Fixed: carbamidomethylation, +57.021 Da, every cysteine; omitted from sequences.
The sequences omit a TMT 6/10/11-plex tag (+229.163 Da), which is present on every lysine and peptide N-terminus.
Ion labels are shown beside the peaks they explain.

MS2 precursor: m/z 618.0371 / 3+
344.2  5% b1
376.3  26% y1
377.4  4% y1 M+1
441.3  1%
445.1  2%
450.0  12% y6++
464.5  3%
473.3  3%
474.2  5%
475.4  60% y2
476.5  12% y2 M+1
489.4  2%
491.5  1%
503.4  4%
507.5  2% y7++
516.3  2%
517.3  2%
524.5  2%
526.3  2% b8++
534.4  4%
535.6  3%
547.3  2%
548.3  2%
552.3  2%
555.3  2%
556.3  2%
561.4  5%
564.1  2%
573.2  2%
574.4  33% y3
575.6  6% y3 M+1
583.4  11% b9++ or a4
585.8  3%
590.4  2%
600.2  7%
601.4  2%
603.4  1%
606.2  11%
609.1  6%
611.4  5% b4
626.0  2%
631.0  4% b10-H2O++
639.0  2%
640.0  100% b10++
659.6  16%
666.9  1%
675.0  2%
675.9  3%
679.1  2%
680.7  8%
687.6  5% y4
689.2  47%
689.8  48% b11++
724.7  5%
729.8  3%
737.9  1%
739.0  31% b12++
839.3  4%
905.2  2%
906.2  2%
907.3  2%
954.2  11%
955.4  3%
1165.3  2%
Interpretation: NPGLLDDPNLVVK
ID confidence: near certain
PTMs: only the fixed ones
Formula: C78[13C]8H144N18[15N]2O24
Mass error: +1.3 ppm
Share of listed intensity explained: 65%
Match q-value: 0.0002
From protein: Phosphatidate phosphatase LPIN3 (LPIN3, Q9BQK8)
Location: 470-482
Organism: Homo sapiens
Observed mass: 1851.089 Da

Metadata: Source species: Homo sapiens. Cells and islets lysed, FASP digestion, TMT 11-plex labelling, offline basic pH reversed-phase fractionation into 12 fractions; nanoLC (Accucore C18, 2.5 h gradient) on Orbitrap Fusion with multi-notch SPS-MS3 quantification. The sample: run type: fraction series; material: hiPSC-derived pancreatic endocrine cells and adult pancreatic islets (mixed in TMT pool); extract: basic pH reversed-phase peptide fraction. Proteolytic enzyme: trypsin. Instrument used: Orbitrap Fusion. Fragmentation used: CID. The fragment scans are low resolution (about ±0.5 m/z).